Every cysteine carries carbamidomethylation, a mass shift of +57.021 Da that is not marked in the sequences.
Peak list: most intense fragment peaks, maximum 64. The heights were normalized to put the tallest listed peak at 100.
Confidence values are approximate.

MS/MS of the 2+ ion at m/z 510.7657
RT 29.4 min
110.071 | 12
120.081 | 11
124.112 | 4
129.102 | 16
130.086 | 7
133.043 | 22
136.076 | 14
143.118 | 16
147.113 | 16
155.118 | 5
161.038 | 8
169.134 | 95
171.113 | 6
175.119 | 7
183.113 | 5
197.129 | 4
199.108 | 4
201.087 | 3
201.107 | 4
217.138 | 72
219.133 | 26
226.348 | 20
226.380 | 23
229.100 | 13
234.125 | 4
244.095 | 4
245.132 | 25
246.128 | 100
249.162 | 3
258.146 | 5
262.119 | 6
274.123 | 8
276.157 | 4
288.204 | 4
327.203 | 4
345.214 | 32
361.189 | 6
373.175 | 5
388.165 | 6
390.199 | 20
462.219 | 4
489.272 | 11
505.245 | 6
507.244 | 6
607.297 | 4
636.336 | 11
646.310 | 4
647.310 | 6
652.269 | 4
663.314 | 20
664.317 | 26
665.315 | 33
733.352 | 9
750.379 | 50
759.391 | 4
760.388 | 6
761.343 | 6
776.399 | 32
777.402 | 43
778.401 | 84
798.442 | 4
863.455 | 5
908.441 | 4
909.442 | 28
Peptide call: LMLGTCPTK
Confidence: near certain
PTMs: only the fixed ones
Chemical formula: C43H77N11O13S2
Theoretical neutral mass: 1019.5144 Da
Mass error: +2.4 ppm
Matched intensity: 24%
Cleavages seen: 5 of 8
Marked peaks:
y1	147.113
y3	345.214
y4	505.245
y6	663.314
y7	776.399
b2	245.132
y1-18	129.102
y1-17	130.086
y3-18	327.203
a2	217.138
immonium C(cam)	133.043

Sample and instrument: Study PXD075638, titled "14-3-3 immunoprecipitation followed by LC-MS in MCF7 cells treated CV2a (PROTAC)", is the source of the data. Source species: Homo sapiens. Recorded for this sample: strain: MCF7; material: cells; extract: pan-14-3-3 immunoprecipitation. Enzyme: trypsin. Instrument: Orbitrap Exploris 480 (fragmentation by HCD).